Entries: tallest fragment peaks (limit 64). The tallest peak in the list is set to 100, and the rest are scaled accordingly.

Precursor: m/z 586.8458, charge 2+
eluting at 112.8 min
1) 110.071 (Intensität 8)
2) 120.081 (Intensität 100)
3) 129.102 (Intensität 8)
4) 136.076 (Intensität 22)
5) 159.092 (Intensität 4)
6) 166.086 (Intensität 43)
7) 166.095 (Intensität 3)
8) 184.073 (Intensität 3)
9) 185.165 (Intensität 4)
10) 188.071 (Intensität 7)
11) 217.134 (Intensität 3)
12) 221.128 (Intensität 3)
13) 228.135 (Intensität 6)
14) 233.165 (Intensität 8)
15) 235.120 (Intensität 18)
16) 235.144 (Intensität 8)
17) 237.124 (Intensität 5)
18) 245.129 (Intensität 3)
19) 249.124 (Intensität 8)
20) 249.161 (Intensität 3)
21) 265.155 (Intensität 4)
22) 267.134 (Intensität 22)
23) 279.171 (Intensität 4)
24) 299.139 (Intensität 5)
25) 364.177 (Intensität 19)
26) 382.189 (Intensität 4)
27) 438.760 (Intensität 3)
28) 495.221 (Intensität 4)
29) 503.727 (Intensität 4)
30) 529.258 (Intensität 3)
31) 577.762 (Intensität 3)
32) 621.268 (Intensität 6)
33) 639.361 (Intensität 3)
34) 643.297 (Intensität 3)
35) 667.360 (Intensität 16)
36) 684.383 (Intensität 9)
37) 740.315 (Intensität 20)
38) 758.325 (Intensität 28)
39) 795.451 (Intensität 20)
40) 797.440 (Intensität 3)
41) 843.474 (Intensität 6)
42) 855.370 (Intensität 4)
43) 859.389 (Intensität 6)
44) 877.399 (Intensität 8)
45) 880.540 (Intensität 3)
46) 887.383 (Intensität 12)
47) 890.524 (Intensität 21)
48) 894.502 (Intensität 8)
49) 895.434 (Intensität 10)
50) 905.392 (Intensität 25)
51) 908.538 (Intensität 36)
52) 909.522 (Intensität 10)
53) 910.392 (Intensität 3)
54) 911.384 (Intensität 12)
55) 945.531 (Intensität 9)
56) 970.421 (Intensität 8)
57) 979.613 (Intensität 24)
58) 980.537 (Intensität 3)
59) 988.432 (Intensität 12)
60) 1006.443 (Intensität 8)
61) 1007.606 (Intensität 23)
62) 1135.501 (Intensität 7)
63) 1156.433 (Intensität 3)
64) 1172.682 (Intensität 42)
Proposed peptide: RYSLFKLVF 90%
Precursor error: +1.4 ppm; Cleavages seen: 4 of 8; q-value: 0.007; Organism: Homo sapiens; Measured neutral mass: 1171.677 Da
Annotation: 120.081 [imm. F] | 136.076 [imm. Y] | 166.086 [y1] | 265.155 [y2] | 639.361 [a5] | 667.360 [b5] | 795.451 [b6] | 880.540 [a7] | 890.524 [b7-H2O] | 908.538 [b7] | 979.613 [a8] | 1007.606 [b8] | 1172.682 [parent]

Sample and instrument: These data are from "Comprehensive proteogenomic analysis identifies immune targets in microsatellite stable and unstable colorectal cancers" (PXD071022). Sampled organism(s): Homo sapiens. The sample: material: primary tumor tissue (large intestine); clinical group: colorectal adenocarcinoma; extract: HLA class I peptides (W6/32 immunoprecipitation). Digestion enzyme: none used. Recorded on Orbitrap Ascend.